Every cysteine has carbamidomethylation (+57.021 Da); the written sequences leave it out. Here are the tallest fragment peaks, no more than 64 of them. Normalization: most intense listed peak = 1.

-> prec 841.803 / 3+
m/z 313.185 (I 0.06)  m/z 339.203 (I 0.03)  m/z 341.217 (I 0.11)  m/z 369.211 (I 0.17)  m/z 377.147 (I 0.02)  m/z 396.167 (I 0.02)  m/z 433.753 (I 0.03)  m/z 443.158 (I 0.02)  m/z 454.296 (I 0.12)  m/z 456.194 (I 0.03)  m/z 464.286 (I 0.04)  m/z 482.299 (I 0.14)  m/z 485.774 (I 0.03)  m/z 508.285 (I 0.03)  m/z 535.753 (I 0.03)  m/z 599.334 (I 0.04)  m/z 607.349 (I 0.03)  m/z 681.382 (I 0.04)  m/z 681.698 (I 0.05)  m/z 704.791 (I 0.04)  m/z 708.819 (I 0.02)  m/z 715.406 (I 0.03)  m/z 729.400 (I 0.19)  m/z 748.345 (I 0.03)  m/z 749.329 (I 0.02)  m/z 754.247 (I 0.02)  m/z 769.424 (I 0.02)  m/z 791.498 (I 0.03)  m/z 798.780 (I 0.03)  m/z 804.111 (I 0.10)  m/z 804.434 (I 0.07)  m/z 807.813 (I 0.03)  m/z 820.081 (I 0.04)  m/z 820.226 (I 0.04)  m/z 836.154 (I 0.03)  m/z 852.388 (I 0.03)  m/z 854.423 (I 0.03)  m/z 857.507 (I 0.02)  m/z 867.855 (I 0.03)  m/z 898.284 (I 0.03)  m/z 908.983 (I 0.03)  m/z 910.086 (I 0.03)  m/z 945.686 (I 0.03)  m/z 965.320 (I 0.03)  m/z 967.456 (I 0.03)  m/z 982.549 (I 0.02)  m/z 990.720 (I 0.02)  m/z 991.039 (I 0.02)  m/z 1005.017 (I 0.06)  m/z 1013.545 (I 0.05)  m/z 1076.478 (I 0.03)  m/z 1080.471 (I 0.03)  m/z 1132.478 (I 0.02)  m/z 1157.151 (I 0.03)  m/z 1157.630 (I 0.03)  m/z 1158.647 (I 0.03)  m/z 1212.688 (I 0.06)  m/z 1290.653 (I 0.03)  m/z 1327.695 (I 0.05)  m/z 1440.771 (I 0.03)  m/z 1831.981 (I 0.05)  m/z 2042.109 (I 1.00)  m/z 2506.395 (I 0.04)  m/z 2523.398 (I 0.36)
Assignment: LPTGIPIVYELDQNLKPTKPMR
How sure: high, 90%
Elemental formula: C115H191N29O32S | Monoisotopic mass: 2522.3931 Da | Matched intensity: 60% | Cleavages seen: 11 of 21 | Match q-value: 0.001 | Source protein: Phosphoglycerate mutase 2 (Pgam2, O70250) | Measured neutral mass: 2522.387 Da | Stretches of unproven order: T3-G4, P6-I7, Y9-E10, Q13-L15, P17-R22
Peak labels:
m/z 313.185 (I 0.06)[unassigned]  m/z 339.203 (I 0.03)[unassigned]  m/z 341.217 (I 0.11)[a_4]  m/z 369.211 (I 0.17)[b_4]  m/z 377.147 (I 0.02)[unassigned]  m/z 396.167 (I 0.02)[unassigned]  m/z 433.753 (I 0.03)[unassigned]  m/z 443.158 (I 0.02)[unassigned]  m/z 454.296 (I 0.12)[unassigned]  m/z 456.194 (I 0.03)[unassigned]  m/z 464.286 (I 0.04)[b_5-H2O]  m/z 482.299 (I 0.14)[b_5]  m/z 485.774 (I 0.03)[unassigned]  m/z 508.285 (I 0.03)[unassigned]  m/z 535.753 (I 0.03)[unassigned]  m/z 599.334 (I 0.04)[unassigned]  m/z 607.349 (I 0.03)[unassigned]  m/z 681.382 (I 0.04)[unassigned]  m/z 681.698 (I 0.05)[unassigned]  m/z 704.791 (I 0.04)[unassigned]  m/z 708.819 (I 0.02)[unassigned]  m/z 715.406 (I 0.03)[PIVYEL internal]  m/z 729.400 (I 0.19)[y_6]  m/z 748.345 (I 0.03)[unassigned]  m/z 749.329 (I 0.02)[unassigned]  m/z 754.247 (I 0.02)[unassigned]  m/z 769.424 (I 0.02)[unassigned]  m/z 791.498 (I 0.03)[b_8]  m/z 798.780 (I 0.03)[unassigned]  m/z 804.111 (I 0.10)[y_21^3]  m/z 804.434 (I 0.07)[unassigned]  m/z 807.813 (I 0.03)[unassigned]  m/z 820.081 (I 0.04)[unassigned]  m/z 820.226 (I 0.04)[unassigned]  m/z 836.154 (I 0.03)[unassigned]  m/z 852.388 (I 0.03)[unassigned]  m/z 854.423 (I 0.03)[unassigned]  m/z 857.507 (I 0.02)[y_7]  m/z 867.855 (I 0.03)[unassigned]  m/z 898.284 (I 0.03)[unassigned]  m/z 908.983 (I 0.03)[unassigned]  m/z 910.086 (I 0.03)[unassigned]  m/z 945.686 (I 0.03)[unassigned]  m/z 965.320 (I 0.03)[unassigned]  m/z 967.456 (I 0.03)[unassigned]  m/z 982.549 (I 0.02)[unassigned]  m/z 990.720 (I 0.02)[unassigned]  m/z 991.039 (I 0.02)[unassigned]  m/z 1005.017 (I 0.06)[unassigned]  m/z 1013.545 (I 0.05)[unassigned]  m/z 1076.478 (I 0.03)[unassigned]  m/z 1080.471 (I 0.03)[unassigned]  m/z 1132.478 (I 0.02)[unassigned]  m/z 1157.151 (I 0.03)[y_20^2]  m/z 1157.630 (I 0.03)[unassigned]  m/z 1158.647 (I 0.03)[unassigned]  m/z 1212.688 (I 0.06)[y_10]  m/z 1290.653 (I 0.03)[unassigned]  m/z 1327.695 (I 0.05)[y_11]  m/z 1440.771 (I 0.03)[y_12]  m/z 1831.981 (I 0.05)[y_15]  m/z 2042.109 (I 1.00)[y_17]  m/z 2506.395 (I 0.04)[unassigned]  m/z 2523.398 (I 0.36)[precursor]

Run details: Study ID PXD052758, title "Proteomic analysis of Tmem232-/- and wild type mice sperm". The sample was taken from Mus musculus. The digesting enzyme was trypsin. Instrument = timsTOF Pro. Where isotope peaks gave a fragment's charge, it was converted to its singly charged m/z.